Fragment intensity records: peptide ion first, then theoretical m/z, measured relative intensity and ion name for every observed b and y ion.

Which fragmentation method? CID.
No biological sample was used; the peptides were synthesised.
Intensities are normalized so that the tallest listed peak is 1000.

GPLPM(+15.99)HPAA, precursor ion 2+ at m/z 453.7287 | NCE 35
155.081 (166) [b(2)]
161.092 (4) [y(2)]
198.106 (1) [y(4) 2+]
258.145 (105) [y(3)]
268.166 (269) [b(3)]
271.623 (1) [y(5) 2+]
320.150 (37) [y(6) 2+]
325.160 (5) [b(6) 2+]
365.218 (21) [b(4)]
373.686 (11) [b(7) 2+]
376.692 (167) [y(7) 2+]
395.204 (101) [y(4)]
409.205 (327) [b(8) 2+]
425.218 (21) [y(8) 2+]
512.254 (26) [b(5)]
542.239 (19) [y(5)]
639.292 (1000) [y(6)]
649.313 (127) [b(6)]
746.365 (2) [b(7)]
752.376 (66) [y(7)]
817.403 (6) [b(8)]
849.429 (1) [y(8)]

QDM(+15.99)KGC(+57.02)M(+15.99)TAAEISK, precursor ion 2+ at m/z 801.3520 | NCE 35
234.145 (47) [y(2)]
244.093 (9) [b(2)]
347.229 (168) [y(3)]
391.128 (55) [b(3)]
476.271 (163) [y(4)]
492.683 (8) [b(8) 2+]
519.223 (33) [b(4)]
528.201 (8) [b(9) 2+]
542.244 (6) [y(10) 2+]
547.309 (130) [y(5)]
563.720 (29) [b(10) 2+]
576.245 (10) [b(5)]
606.292 (51) [y(11) 2+]
618.346 (83) [y(6)]
628.241 (83) [b(11) 2+]
679.809 (1000) [y(12) 2+]
684.783 (80) [b(12) 2+]
719.393 (225) [y(7)]
737.323 (316) [y(13) 2+]
866.429 (80) [y(8)]
883.311 (44) [b(7)]
984.358 (11) [b(8)]
1026.459 (71) [y(9)]
1055.396 (63) [b(9)]
1083.481 (530) [y(10)]
1126.433 (62) [b(10)]
1211.576 (65) [y(11)]
1255.475 (55) [b(11)]
1358.611 (5) [y(12)]
1368.559 (96) [b(12)]
1455.591 (3) [b(13)]

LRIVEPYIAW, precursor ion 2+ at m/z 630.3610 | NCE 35
205.097 (243) [y(1)]
270.192 (16) [b(2)]
276.134 (379) [y(2)]
306.197 (13) [b(5) 2+]
383.277 (22) [b(3)]
389.218 (44) [y(3)]
436.255 (7) [b(7) 2+]
482.345 (197) [b(4)]
492.797 (272) [b(8) 2+]
528.316 (780) [b(9) 2+]
552.282 (22) [y(4)]
573.819 (22) [y(9) 2+]
611.388 (620) [b(5)]
649.334 (366) [y(5)]
708.440 (15) [b(6)]
778.377 (108) [y(6)]
871.504 (167) [b(7)]
877.445 (9) [y(7)]
984.588 (1000) [b(8)]
990.529 (20) [y(8)]
1055.625 (981) [b(9)]

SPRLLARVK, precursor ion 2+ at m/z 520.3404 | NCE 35
147.113 (32) [y(1)]
185.092 (55) [b(2)]
237.163 (36) [y(4) 2+]
246.181 (132) [y(2)]
284.184 (34) [b(5) 2+]
341.193 (171) [b(3)]
350.247 (33) [y(6) 2+]
397.753 (1000) [b(7) 2+]
402.282 (68) [y(3)]
428.298 (563) [y(7) 2+]
447.288 (319) [b(8) 2+]
473.319 (168) [y(4)]
476.824 (388) [y(8) 2+]
567.361 (151) [b(5)]
586.404 (227) [y(5)]
638.398 (184) [b(6)]
699.488 (455) [y(6)]
794.500 (218) [b(7)]
855.589 (40) [y(7)]
893.568 (497) [b(8)]
952.641 (2) [y(8)]

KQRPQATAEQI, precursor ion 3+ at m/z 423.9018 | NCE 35
129.084 (6) [b(2) 2+]
132.102 (42) [y(1)]
207.135 (1) [b(3) 2+]
257.161 (1) [b(2)]
260.160 (10) [y(2)]
355.209 (4) [b(6) 2+]
405.733 (54) [b(7) 2+]
413.262 (3) [b(3)]
441.251 (37) [b(8) 2+]
460.240 (1) [y(4)]
505.773 (248) [b(9) 2+]
507.272 (18) [y(9) 2+]
561.288 (27) [y(5)]
569.802 (1000) [b(10) 2+]
632.325 (1) [y(6)]
760.384 (1) [y(7)]
810.458 (1) [b(7)]
1010.538 (1) [b(9)]